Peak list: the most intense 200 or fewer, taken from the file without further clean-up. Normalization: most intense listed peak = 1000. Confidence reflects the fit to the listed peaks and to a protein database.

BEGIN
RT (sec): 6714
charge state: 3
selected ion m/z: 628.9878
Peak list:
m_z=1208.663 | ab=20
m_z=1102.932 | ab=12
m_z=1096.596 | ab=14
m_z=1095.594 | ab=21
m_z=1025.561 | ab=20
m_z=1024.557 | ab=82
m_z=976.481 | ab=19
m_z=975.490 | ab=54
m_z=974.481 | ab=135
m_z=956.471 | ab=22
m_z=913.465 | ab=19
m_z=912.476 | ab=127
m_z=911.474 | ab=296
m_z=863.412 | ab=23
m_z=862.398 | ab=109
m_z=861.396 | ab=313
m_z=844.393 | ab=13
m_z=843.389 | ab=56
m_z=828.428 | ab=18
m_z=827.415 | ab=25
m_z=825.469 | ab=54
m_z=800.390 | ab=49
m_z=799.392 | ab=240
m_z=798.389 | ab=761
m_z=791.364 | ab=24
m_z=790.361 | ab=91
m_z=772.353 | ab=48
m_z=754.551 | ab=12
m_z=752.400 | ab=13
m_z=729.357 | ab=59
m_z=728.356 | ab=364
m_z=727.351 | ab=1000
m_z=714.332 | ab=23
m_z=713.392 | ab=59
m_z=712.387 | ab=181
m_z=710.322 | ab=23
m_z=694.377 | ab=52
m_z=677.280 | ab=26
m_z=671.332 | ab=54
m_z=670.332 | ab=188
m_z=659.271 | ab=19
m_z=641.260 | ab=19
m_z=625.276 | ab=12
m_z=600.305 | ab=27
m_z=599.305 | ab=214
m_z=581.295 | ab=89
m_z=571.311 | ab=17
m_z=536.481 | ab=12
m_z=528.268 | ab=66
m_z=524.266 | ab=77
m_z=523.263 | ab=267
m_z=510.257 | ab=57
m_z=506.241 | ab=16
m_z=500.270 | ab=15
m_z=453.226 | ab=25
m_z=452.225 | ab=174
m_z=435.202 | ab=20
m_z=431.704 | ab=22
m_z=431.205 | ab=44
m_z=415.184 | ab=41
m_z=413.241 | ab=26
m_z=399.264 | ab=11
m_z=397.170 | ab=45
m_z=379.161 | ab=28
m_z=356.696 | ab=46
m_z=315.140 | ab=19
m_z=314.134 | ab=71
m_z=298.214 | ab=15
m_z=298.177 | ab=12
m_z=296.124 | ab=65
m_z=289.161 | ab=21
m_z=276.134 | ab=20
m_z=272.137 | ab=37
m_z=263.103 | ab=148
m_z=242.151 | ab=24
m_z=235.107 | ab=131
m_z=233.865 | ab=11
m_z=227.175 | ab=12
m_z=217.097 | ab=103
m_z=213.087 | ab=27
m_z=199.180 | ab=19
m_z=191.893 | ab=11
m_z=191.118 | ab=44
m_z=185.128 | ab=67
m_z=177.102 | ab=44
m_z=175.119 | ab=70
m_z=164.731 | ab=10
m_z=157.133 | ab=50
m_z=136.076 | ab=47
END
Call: FDPDTTLAILAGFAYNR
Match probability: 0.99
Modifications: none; Monoisotopic mass: 1883.9418 Da; Error: -0.1 ppm; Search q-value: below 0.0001; Protein's organism: Paracoccus denitrificans; Observed mass: 1883.942 Da
Peak assignments:
ion	m/z
y6	727.351
y7	798.389
y6 isotope	728.356
b8	861.396
y8	911.474
y4	523.263
y7 isotope	799.392
int(PDTTLA)	599.305
y5	670.332
y3	452.225
b2	263.103
b9	974.481
a2	235.107
y8 isotope	912.476
b8 isotope	862.398
b7	790.361
y9	1024.557
y4 isotope	524.266
int(PDT)	314.134
y1	175.119
int(LA)	185.128
int(PDTTL)	528.268
int(PDT-H2O)	296.124
y6 2nd isotope	729.357
b8-H2O	843.389
b9 isotope	975.490
y5 isotope	671.332
int(LA-CO)	157.133
y7 2nd isotope	800.390
b7-H2O	772.353
imm. Y	136.076
int(PDTT)	415.184
y2-NH3	272.137
int(PDTTLA) isotope	600.305
int(DP)	213.087
b6	677.280
y3 isotope	453.226
int(LAG)	242.151
b7 isotope	791.364
y6-NH3	710.322
b9-H2O	956.471
y2	289.161
y10	1095.594
y9 isotope	1025.561
int(AGF)	276.134
y3-NH3	435.202
int(IL-CO)	199.180
int(PDT) isotope	315.140
b6-H2O	659.271
y4-NH3	506.241
int(LAI)	298.214
y10 isotope	1096.596
b8-H2O isotope	844.393
int(IL)	227.175

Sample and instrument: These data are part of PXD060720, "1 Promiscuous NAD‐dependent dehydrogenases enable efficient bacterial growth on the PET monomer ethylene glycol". Taxonomy: Paracoccus denitrificans SD1. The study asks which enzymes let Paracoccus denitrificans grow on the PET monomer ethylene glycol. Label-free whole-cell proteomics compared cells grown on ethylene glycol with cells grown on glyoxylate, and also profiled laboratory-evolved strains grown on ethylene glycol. The sample: material: cells. Proteins were proteolysed with trypsin. Instrument: Orbitrap Exploris 480; fragmentation: HCD.